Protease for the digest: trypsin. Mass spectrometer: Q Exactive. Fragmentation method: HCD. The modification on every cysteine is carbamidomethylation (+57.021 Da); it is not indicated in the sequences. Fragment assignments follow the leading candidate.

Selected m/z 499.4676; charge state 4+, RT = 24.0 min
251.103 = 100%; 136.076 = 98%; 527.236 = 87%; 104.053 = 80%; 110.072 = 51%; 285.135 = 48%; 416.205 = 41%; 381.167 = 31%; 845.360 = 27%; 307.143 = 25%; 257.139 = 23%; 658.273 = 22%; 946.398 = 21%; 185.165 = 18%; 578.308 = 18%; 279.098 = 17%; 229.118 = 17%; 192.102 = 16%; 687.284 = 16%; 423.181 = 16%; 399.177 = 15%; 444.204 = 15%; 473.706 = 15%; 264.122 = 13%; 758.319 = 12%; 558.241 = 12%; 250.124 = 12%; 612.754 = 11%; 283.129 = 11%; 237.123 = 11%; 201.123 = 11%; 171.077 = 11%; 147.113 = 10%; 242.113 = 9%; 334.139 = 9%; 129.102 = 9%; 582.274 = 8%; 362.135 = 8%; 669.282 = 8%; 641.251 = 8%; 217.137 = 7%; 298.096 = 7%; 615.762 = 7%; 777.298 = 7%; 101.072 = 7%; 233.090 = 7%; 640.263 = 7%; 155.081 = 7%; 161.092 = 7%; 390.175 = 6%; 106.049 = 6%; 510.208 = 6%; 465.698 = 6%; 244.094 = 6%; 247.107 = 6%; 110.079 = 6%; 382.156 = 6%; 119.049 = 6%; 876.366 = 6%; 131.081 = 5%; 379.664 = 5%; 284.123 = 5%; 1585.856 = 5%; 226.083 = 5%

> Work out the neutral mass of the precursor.
Neutral mass = 4 × (m/z − 1.00728) = 1993.841 Da.

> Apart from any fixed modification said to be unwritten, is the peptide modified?
No modification to report.

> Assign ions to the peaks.
147.11 is y1 +K | 307.14 is y2 +C | 444.20 is y3 +H | 558.24 is y4 +N | 687.28 is y5 +E | 758.32 is y6 +A | 379.66 is y6++ | 845.36 is y7 +S | 423.18 is y7++ | 946.40 is y8 +T | 473.71 is y8++ | 612.75 is y10++ +DY | 669.28 is y11++ +L | 285.14 is b2 +HF | 399.18 is b3 +N | 527.24 is b4 +Q | 264.12 is b4++ | 658.27 is b5 +M | 129.10 is y1-H2O | 381.17 is b3-H2O | 382.16 is b3-NH3 | 510.21 is b4-NH3 | 640.26 is b5-H2O | 641.25 is b5-NH3 | 257.14 is a2 | 201.12 is internal-LD-CO | 226.08 is internal-EN-H2O | 229.12 is internal-LD | 244.09 is internal-EN | 251.10 is internal-DY-CO | 279.10 is internal-DY | 298.10 is internal-HC | 390.18 is internal-FNQ | 101.07 is imm Q | 104.05 is imm M | 110.07 is imm H | 136.08 is imm Y

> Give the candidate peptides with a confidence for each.
* HFNQMLDYTSAENHCK 99%

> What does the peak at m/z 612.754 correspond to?
The peak at m/z 612.754 comes from y10++, that is, the last 10 residues (DYTSAENHCK), charge 2+.

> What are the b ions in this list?
b2, b3, b4 and b5.

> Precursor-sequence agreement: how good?
From the calculated m/z, 499.4675, an error of +0.1 ppm follows.